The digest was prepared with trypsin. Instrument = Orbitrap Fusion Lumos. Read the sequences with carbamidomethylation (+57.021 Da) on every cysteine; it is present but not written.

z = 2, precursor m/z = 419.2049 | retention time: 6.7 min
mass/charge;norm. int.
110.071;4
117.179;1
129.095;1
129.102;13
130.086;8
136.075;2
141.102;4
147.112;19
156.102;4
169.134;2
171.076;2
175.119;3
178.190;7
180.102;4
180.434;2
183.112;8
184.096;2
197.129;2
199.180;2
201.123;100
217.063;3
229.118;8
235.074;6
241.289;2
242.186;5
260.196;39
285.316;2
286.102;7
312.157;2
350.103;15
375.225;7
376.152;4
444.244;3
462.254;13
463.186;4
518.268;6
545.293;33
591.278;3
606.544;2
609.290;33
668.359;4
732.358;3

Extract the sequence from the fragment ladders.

The 2+ precursor at m/z 419.2049 corresponds to a neutral mass of 836.395 Da.

y ions, from the C-terminus, starting at water plus a proton (19.018):
y1 147.112: +128.094 = K
y2 260.196: +113.084 = L/I
y3 375.225: +115.029 = D
y4 462.254: +87.029 = S
y5 609.290: +147.036 = M(+15.99)
The whole peptide (MH+) lies 228.11 above the last y ion, matching a gap that fits D + L/I, or E + V, or M + P (order open)

b series, read from the N-terminus, beginning at a proton (1.007):
b2 229.118: +228.111 = a gap that fits D + L/I, or E + V, or M + P (order open)
b3 376.152: +147.034 = M(+15.99)
b4 463.186: +87.034 = S
Delta (MH+ - H2O - last b): 356.21 = a gap that this step does not resolve

That gives [228.111 Da]M(ox)SDLK; these steps do not settle the rest. Leu and Ile weigh the same, so both are written L.

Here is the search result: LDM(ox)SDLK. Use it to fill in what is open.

The gap of 228.111 is LD, calculated 228.111.
Its calculated mass is 836.395 Da, and the precursor gives 836.395.

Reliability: 0.98
Peak identities:
y1-18	129.102
y1-17	130.086
y1	147.112
a2	201.123
int. M(ox)S-18	217.063
b2	229.118
int. M(ox)S	235.074
y2-18	242.186
y2	260.196
b3-64	312.157
int. DM(ox)S	350.103
y3	375.225
b3	376.152
y4-18	444.244
y4	462.254
b4	463.186
y5-64	545.293
y5-18	591.278
y5	609.290